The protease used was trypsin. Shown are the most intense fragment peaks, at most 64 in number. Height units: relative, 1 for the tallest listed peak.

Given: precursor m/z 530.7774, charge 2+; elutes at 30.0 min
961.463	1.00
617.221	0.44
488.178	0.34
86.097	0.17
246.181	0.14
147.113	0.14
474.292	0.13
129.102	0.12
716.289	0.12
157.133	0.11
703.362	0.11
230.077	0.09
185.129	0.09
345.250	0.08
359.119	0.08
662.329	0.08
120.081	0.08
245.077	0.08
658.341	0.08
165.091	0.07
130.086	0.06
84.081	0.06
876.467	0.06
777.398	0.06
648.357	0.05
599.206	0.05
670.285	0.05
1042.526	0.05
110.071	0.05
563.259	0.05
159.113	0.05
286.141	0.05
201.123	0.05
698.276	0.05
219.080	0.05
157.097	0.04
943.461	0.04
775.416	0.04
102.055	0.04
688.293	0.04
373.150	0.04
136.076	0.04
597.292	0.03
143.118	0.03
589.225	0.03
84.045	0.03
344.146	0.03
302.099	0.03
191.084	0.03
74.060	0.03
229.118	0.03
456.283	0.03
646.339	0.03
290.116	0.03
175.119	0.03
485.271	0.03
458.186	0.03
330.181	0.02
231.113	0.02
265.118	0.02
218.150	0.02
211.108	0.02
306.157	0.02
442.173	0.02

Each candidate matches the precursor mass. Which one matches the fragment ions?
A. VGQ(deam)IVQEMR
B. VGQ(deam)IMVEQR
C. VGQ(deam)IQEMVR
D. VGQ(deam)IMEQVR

Choose A, VGQ(deam)IVQEMR. For the b and y ions, the match counts are 8 for A, 6 for B, 6 for C and 6 for D.

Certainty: 99%
What each peak is:
- Imm-E-H2O, 84.05
- Imm-L/I, 86.10
- Imm-E, 102.06
- a2, 129.10
- b2, 157.10
- y1, 175.12
- b3, 286.14
- y2, 306.16
- y4, 563.26
- y5, 662.33
- y6, 775.42
- y8-H2O, 943.46
- y8, 961.46